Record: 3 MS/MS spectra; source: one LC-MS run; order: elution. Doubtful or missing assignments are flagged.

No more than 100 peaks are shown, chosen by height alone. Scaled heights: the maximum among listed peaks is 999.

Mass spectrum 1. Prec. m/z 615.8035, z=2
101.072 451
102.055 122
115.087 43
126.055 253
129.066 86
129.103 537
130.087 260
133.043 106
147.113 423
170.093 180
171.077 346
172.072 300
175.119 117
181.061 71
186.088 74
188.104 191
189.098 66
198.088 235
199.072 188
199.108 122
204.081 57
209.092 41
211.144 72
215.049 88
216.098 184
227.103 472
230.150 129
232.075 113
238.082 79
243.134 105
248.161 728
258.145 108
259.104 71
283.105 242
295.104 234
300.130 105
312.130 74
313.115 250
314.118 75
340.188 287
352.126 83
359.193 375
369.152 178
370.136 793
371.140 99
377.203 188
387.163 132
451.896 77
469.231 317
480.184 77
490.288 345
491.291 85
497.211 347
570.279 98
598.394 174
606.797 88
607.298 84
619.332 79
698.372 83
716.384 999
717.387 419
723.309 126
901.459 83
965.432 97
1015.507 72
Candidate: QSNGQPELETK - secure
Calculated mass: 1229.5888 Da
Explained intensity: 80%
Annotated peaks:
m/z 101.072: a1
m/z 102.055: E immonium
m/z 129.103: y1-H2O
m/z 130.087: y1-NH3
m/z 147.113: y1
m/z 172.072: internal NG
m/z 186.088: internal GQ
m/z 188.104: a2
m/z 198.088: b2-H2O
m/z 199.072: b2-NH3
m/z 199.108: internal PE-CO
m/z 209.092: internal PE-H2O
m/z 216.098: b2
m/z 227.103: internal PE
m/z 230.150: y2-H2O
m/z 243.134: internal EL
m/z 248.161: y2
m/z 259.104: internal SNG
m/z 300.130: internal NGQ
m/z 312.130: b3-H2O
m/z 313.115: b3-NH3
m/z 314.118: b3-NH3 iso1
m/z 340.188: internal PEL
m/z 359.193: y3-H2O
m/z 369.152: b4-H2O
m/z 370.136: b4-NH3
m/z 371.140: b4-NH3 iso1
m/z 377.203: y3
m/z 387.163: b4
m/z 469.231: internal PELE
m/z 490.288: y4
m/z 491.291: y4 iso1
m/z 497.211: b5-H2O
m/z 570.279: internal PELET
m/z 606.797: parent-H2O++
m/z 607.298: parent-H2O++ iso1
m/z 619.332: y5
m/z 698.372: y6-H2O
m/z 716.384: y6
m/z 717.387: y6 iso1
m/z 723.309: b7-H2O
m/z 901.459: y8
m/z 965.432: b9-H2O
m/z 1015.507: y9

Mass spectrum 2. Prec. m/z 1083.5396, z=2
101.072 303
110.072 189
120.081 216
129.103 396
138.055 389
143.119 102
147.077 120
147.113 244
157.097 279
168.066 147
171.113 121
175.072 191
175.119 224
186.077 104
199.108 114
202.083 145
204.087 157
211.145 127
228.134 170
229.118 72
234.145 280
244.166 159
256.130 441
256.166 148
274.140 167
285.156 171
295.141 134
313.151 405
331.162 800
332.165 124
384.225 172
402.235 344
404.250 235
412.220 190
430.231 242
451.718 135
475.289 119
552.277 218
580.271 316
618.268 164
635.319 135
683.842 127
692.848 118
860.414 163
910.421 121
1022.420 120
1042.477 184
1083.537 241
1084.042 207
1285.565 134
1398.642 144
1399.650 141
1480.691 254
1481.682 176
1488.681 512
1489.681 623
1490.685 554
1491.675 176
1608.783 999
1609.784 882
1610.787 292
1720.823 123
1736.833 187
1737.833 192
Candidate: SSVGVQPILNEHTFC[+57.0215]AGLSK + a sodium ion in place of a proton (+21.982 Da) (site open) - probable
Annotated peaks:
m/z 101.072: Q immonium
m/z 110.072: H immonium
m/z 120.081: F immonium
m/z 129.103: y1-H2O
m/z 143.119: internal GL-CO
m/z 147.077: a2
m/z 147.113: y1
m/z 157.097: internal VG
m/z 171.113: internal GL
m/z 175.072: b2
m/z 211.145: internal PI
m/z 228.134: internal VQ
m/z 234.145: y2
m/z 256.130: b3-H2O
m/z 256.166: internal VGV
m/z 274.140: b3
m/z 285.156: internal GVQ
m/z 313.151: b4-H2O
m/z 331.162: b4
m/z 332.165: b4 iso1
m/z 384.225: internal VGVQ
m/z 402.235: a5
m/z 404.250: y4
m/z 412.220: b5-H2O
m/z 430.231: b5
m/z 475.289: y5
m/z 635.319: y6
m/z 683.842: b13-H2O++
m/z 692.848: b13++
m/z 860.414: y15-NH3++
m/z 910.421: b17++
m/z 1083.537: parent++
m/z 1084.042: parent++ iso1
m/z 1285.565: y11
m/z 1398.642: y12
m/z 1399.650: y12 iso1
m/z 1608.783: y14
m/z 1609.784: y14 iso1
m/z 1610.787: y14 iso2
m/z 1736.833: y15
m/z 1737.833: y15 iso1

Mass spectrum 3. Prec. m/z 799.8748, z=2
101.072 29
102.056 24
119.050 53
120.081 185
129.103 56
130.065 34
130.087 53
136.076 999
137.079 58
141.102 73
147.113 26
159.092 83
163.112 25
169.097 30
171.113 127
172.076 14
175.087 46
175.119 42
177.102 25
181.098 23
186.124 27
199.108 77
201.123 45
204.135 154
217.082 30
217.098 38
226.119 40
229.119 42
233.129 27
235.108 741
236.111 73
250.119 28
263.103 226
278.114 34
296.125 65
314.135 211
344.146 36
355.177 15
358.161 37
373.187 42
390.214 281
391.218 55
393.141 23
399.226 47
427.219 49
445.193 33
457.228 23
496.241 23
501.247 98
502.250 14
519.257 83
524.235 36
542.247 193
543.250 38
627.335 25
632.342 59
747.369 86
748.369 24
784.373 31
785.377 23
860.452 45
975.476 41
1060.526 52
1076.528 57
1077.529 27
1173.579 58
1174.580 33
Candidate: DFYPTDIDIEWK[+57.0215] - uncertain
Annotated peaks:
m/z 102.056: E immonium
m/z 120.081: F immonium
m/z 136.076: Y immonium
m/z 137.079: Y immonium iso1
m/z 159.092: W immonium
m/z 171.113: internal PT-CO
m/z 181.098: internal PT-H2O
m/z 186.124: y1-H2O
m/z 199.108: internal PT
m/z 201.123: internal DI-CO
m/z 204.135: y1
m/z 217.082: internal TD
m/z 229.119: internal DI
m/z 235.108: a2
m/z 236.111: a2 iso1
m/z 263.103: b2
m/z 296.125: internal PTD-H2O
m/z 314.135: internal PTD
m/z 344.146: internal DID
m/z 358.161: internal DIE
m/z 373.187: y2-NH3
m/z 390.214: y2
m/z 391.218: y2 iso1
m/z 427.219: internal PTDI
m/z 445.193: internal TDID
m/z 457.228: internal DIDI
m/z 501.247: y3-H2O
m/z 502.250: y3-H2O iso1
m/z 519.257: y3
m/z 542.247: internal PTDID
m/z 543.250: internal PTDID iso1
m/z 632.342: y4
m/z 747.369: y5
m/z 748.369: y5 iso1
m/z 860.452: y6
m/z 975.476: y7
m/z 1076.528: y8
m/z 1077.529: y8 iso1
m/z 1173.579: y9
m/z 1174.580: y9 iso1

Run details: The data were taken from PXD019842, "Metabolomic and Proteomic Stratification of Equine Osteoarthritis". Source organism: Equus caballus. Sample conditions: material: synovial fluid; extract: native (no depletion). Peptides were generated by digestion with trypsin. MS instrument: Q Exactive.